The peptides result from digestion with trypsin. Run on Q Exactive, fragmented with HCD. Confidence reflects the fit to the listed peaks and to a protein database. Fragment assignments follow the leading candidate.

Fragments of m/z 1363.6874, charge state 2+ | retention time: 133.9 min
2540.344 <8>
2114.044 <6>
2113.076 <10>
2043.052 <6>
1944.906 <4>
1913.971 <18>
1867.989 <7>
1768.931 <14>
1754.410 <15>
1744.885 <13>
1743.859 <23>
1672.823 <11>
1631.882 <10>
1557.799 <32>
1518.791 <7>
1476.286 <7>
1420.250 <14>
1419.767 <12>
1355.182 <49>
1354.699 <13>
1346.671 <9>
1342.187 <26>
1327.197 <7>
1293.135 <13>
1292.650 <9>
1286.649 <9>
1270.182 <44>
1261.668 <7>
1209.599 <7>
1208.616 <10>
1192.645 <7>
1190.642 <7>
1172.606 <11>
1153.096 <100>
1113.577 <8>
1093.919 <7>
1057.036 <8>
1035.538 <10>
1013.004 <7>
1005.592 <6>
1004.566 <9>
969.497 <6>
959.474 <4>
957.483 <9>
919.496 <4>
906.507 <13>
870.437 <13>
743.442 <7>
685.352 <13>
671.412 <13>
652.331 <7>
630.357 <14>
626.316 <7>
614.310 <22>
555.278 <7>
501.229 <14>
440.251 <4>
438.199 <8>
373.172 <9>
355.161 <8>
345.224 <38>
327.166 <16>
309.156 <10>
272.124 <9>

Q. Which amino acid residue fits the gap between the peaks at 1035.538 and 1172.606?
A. Peak-to-peak difference 137.068; matches histidine (H), residue mass 137.059.

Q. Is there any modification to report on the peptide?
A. Yes, the following: carbamylation on the N-terminus.

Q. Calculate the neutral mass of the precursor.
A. M = (m/z − 1.00728) × 2 = 2725.360 Da.

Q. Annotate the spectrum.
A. 272.124 b_2; 345.224 y_3; 355.161 b_3-H2O; 373.172 b_3; 501.229 b_4; 614.310 b_5; 630.357 y_6; 685.352 b_6; 743.442 y_7; 870.437 b_8; 906.507 y_8; 957.483 y_18²⁺; 1013.004 y_19-NH3²⁺; 1035.538 y_9; 1057.036 y_20²⁺; 1113.577 y_21²⁺; 1172.606 y_10; 1286.649 y_11; 1292.650 y_24²⁺; 1354.699 precursor-H2O²⁺; 1355.182 precursor-NH3²⁺; 1557.799 y_14; 1672.823 y_15; 1743.859 y_16; 1913.971 y_18; 2113.076 y_20

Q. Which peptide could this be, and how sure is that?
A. (carb)-VETQLAQGIADGTLNHEYLGIDGLR
Conf.: high, 90%
Alternatives: -

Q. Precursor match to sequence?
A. Calculated m/z: 1363.6908; error: -2.5 ppm.